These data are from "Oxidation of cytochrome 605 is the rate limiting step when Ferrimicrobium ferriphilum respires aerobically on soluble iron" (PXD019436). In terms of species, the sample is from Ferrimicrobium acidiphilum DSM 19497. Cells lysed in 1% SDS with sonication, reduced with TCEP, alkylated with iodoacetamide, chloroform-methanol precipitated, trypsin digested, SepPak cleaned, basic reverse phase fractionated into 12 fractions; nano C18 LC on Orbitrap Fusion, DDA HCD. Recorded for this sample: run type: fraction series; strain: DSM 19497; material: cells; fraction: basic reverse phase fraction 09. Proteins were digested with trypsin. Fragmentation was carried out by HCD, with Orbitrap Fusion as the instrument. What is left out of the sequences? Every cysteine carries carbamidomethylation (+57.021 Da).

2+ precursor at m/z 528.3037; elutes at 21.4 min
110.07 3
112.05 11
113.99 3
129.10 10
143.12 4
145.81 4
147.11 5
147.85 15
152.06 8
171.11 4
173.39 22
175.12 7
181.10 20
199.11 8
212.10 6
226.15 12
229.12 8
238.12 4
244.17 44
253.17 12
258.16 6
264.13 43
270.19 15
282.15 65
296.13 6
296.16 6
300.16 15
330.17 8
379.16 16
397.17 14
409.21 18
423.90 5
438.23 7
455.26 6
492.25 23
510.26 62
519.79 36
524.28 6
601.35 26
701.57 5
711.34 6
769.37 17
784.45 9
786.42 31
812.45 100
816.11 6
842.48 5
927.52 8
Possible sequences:
- LRPSFPNPK, probability 98%
Backbone bonds with an ion: 4 of 8 | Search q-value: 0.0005 | Protein: RNA-binding protein KhpB (khpB, A0A0D8FT43) | Location: 55-63 | Neutral mass: 1054.593 Da | Stretches of unproven order: L1-R2, P3-F5, P6-N7
Annotation: {"129.10": "y_1-H2O+", "147.11": "y_1+", "226.15": "y_2-H2O+", "244.17": "y_2+", "253.17": "b_2-NH3+", "270.19": "b_2+", "438.23": "y_4-NH3+", "455.26": "y_4+", "519.79": "precursor-NH3++", "601.35": "b_5+", "784.45": "a_7+", "786.42": "y_7+", "812.45": "b_7+"}